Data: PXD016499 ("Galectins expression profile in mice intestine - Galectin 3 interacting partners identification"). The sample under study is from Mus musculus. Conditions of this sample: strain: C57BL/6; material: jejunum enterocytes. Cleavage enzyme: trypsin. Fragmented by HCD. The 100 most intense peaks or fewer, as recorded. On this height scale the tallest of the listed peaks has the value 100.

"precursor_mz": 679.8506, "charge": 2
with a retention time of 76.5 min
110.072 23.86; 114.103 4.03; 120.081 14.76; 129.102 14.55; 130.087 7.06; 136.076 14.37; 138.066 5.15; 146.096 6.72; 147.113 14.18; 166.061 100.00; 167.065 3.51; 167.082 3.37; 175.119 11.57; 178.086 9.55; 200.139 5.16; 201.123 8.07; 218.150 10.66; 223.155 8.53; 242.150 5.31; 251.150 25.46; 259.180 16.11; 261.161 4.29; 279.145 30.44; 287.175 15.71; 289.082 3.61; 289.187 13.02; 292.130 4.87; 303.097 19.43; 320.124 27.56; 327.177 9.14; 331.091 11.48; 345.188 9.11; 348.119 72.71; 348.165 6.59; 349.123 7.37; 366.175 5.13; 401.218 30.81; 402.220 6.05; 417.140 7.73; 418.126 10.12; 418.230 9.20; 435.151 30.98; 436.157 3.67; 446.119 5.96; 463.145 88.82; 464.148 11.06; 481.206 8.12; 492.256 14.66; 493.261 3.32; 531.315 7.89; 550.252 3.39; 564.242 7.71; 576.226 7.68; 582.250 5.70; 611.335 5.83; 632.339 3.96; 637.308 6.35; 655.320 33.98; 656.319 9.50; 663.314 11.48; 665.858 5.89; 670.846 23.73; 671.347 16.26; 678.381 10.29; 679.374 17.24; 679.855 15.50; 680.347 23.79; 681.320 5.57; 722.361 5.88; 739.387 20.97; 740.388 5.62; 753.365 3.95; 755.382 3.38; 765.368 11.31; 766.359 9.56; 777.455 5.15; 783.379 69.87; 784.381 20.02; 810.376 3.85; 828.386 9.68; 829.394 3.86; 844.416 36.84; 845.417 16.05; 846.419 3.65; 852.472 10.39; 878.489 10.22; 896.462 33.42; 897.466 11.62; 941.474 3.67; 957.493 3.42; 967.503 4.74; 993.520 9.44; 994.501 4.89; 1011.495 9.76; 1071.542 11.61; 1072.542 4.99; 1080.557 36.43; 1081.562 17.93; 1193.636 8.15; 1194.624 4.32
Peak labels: 110.072 imm. H | 120.081 imm. F | 129.102 y1-H2O | 130.087 y1-NH3 | 138.066 a1 | 147.113 y1 | 166.061 b1 | 167.065 b1+i | 200.139 y2-H2O | 201.123 y2-NH3 | 218.150 y2 | 251.150 a2 | 279.145 b2 | 289.187 y3 | 348.165 b3-H2O | 366.175 b3 | 418.230 y4 | 481.206 b4 | 531.315 y5 | 564.242 b5-H2O | 582.250 b5 | 663.314 b6-H2O | 670.846 precursor-H2O²⁺ | 671.347 precursor-H2O²⁺+i | 679.855 precursor²⁺ | 777.455 y7 | 810.376 b7-H2O | 828.386 b7 | 829.394 b7+i | 878.489 y8 | 941.474 b8 | 993.520 y9 | 1080.557 y10 | 1081.562 y10+i | 1193.636 y11
Best hit: (fo)-HISDTVFLEAAK (prob. 0.90)
Mods: formylation on the N-terminus
Formula: C61H95N15O20
Calculated mass: 1357.6878 Da
Error: -0.8 ppm
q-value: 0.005
Protein: NAD-dependent malic enzyme, mitochondrial (Me2, Q99KE1)
Stretches of unproven order: V6-F7